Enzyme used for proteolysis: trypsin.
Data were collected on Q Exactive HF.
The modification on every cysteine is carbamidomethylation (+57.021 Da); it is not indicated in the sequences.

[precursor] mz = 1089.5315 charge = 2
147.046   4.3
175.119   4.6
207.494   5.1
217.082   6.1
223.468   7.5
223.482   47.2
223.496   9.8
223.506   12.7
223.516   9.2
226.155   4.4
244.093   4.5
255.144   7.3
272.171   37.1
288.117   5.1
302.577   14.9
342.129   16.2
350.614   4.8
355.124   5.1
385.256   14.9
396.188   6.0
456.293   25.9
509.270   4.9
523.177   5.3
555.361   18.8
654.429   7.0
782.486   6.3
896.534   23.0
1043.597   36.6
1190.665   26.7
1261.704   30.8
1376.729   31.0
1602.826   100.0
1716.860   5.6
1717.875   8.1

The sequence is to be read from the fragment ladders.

The precursor has m/z 1089.5315 and charge 2+, which gives a neutral mass of 2177.048 Da.

Series: y; read from: C-terminus; start: water plus a proton (19.018):
y1 175.119: +156.101 = R
y2 272.171: +97.052 = P
y3 385.256: +113.085 = L/I
y4 456.293: +71.037 = A
y5 555.361: +99.068 = V
y6 654.429: +99.068 = V
y7 782.486: +128.057 = Q
y8 896.534: +114.048 = N
y9 1043.597: +147.063 = F
y10 1190.665: +147.068 = F
y11 1261.704: +71.039 = A
y12 1376.729: +115.025 = D
y14 1602.826: +226.097 = perhaps E + P (order unknown)
y15 1716.860: +114.034 = N
From the last y ion to the whole peptide (MH+): 461.20 = a gap, not read here

Partial sequence: <gap 461.20>N<gap 226.097>DAFFNQVVALPR. Any L could be I.

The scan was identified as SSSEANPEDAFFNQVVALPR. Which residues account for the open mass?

SSSEA accounts for the 461.20 gap (calc. 461.176).
PE accounts for the 226.097 gap (calc. 226.095).
The whole peptide comes to 2177.039 Da, against 2177.048 measured.

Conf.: very high
Ions assigned:
  175.119 y1
  217.082 internal SE
  244.093 b3-H2O
  255.144 y2-NH3
  272.171 y2
  288.117 internal SEA
  342.129 internal PED
  385.256 y3
  456.293 y4
  555.361 y5
  654.429 y6
  782.486 y7
  896.534 y8
  1043.597 y9
  1190.665 y10
  1261.704 y11
  1376.729 y12
  1602.826 y14
  1716.860 y15
  1717.875 y15 isotope